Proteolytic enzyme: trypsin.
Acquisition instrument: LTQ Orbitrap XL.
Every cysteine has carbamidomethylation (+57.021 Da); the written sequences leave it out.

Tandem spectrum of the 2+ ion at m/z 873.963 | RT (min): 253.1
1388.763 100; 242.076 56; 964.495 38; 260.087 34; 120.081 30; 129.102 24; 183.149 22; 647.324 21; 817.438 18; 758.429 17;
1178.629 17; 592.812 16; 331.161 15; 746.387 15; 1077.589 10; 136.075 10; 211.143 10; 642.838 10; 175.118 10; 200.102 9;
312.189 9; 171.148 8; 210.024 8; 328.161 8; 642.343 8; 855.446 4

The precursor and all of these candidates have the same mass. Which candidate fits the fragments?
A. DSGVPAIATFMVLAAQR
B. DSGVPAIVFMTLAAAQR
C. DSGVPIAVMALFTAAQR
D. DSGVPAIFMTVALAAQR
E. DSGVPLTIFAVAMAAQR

Pick E, DSGVPLTIFAVAMAAQR. The b and y ion matches total 3 for A, 3 for B, 4 for C, 3 for D and 9 for E.

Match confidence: very high
Fragment annotation: y1+ at 175.118, y6+ at 647.324, y7+ at 746.387, y8+ at 817.438, y9+ at 964.495, y10+ at 1077.589, y11+ at 1178.629, y13+ at 1388.763, b3+ at 260.087, b3-H2O+ at 242.076, int(PL-CO) at 183.149, int(AQ) at 200.102, int(PL) at 211.143, int(PLT) at 312.189, immonium F at 120.081